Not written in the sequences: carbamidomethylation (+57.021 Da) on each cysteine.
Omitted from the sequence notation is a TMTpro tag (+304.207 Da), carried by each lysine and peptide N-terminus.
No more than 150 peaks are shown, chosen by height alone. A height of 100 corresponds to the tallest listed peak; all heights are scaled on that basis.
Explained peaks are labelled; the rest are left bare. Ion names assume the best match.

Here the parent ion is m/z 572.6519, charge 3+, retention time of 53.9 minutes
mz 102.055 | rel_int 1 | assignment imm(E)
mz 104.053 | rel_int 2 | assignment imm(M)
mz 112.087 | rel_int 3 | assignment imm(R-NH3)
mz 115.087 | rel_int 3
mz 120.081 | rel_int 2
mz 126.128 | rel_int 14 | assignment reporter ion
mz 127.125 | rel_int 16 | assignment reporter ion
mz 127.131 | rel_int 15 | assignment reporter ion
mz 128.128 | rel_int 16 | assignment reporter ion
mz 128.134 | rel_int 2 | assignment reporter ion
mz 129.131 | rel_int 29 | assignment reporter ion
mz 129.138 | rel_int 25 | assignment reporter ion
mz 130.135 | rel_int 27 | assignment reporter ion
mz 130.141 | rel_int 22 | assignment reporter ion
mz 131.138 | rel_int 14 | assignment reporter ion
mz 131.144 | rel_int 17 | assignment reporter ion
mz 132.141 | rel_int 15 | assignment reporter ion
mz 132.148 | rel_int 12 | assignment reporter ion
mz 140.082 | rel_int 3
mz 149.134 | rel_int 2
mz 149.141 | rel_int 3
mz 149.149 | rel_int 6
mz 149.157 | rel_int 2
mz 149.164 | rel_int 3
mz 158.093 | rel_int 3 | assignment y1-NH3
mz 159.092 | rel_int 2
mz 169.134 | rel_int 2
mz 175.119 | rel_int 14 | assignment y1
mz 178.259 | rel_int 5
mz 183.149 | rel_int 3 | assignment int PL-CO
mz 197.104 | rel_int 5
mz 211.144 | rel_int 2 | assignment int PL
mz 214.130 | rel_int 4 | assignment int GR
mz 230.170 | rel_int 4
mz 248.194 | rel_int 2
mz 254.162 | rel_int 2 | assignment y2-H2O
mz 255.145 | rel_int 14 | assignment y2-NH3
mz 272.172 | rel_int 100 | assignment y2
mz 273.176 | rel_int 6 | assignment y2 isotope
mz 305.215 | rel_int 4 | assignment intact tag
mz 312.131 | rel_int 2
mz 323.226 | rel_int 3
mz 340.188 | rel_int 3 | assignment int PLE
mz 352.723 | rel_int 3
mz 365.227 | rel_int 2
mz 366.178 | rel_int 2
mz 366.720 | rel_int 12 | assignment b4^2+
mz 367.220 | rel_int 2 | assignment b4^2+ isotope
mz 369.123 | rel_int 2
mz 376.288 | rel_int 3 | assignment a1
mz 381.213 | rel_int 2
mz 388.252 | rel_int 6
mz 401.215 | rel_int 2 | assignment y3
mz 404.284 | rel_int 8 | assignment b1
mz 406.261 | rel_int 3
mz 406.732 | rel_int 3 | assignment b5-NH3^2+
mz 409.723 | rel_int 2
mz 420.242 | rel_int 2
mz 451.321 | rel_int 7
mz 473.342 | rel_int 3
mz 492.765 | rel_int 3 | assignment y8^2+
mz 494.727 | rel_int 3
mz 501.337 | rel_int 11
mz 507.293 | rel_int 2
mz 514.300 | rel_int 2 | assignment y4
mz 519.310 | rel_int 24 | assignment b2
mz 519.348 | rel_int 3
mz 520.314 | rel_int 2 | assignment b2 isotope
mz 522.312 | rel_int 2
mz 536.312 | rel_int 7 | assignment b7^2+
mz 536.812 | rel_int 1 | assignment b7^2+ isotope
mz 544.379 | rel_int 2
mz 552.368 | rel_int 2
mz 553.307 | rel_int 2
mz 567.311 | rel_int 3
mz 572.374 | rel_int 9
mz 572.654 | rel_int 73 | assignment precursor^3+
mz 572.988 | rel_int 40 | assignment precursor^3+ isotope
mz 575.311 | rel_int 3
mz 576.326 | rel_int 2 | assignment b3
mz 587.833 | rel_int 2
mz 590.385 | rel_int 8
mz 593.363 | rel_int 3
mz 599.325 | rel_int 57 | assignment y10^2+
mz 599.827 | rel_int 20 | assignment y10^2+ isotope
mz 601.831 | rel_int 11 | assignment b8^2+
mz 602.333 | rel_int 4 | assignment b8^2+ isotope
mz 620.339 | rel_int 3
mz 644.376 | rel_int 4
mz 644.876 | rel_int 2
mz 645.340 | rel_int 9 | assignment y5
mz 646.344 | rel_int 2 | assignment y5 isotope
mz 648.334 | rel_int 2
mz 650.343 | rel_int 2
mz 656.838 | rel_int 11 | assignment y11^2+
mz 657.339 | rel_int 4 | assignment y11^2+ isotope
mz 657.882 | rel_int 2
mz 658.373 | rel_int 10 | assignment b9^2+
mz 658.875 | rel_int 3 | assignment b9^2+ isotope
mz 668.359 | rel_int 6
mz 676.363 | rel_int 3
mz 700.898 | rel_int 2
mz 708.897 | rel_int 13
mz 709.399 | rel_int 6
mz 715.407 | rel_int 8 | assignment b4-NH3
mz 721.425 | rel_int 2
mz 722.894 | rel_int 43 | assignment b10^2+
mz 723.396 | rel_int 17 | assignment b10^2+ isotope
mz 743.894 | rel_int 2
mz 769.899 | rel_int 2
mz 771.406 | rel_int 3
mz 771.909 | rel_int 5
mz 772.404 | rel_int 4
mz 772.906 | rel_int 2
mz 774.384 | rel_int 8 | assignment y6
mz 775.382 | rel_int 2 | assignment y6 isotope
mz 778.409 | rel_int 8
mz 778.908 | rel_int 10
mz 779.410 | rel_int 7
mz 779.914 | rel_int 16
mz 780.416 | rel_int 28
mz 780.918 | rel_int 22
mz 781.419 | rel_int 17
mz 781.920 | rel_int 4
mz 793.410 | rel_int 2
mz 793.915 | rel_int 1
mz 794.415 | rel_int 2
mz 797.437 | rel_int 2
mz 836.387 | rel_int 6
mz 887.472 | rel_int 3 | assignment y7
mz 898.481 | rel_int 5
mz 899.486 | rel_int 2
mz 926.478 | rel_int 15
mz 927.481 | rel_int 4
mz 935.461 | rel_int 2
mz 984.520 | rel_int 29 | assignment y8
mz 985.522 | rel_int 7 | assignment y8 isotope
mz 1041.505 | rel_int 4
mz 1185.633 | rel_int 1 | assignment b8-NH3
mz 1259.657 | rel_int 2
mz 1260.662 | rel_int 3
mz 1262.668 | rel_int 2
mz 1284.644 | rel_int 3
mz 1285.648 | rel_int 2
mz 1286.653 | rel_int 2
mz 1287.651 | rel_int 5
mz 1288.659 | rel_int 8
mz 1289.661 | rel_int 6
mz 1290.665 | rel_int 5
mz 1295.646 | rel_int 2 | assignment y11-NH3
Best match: VN[Deamidated]GRPLEMIEPR, probability 99%
Modified residues: deamidation on N2
Explained intensity: 67%
Cleavages seen: 11 of 11
Residues the ladder does not order: none

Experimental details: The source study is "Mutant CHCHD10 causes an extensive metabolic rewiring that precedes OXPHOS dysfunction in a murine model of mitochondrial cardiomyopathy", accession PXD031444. The sample analysed here came from Mus musculus. Sample details: material: heart. The protein sample was treated with trypsin for digestion. Tandem mass spectra were obtained on Orbitrap Fusion Lumos by means of HCD fragmentation.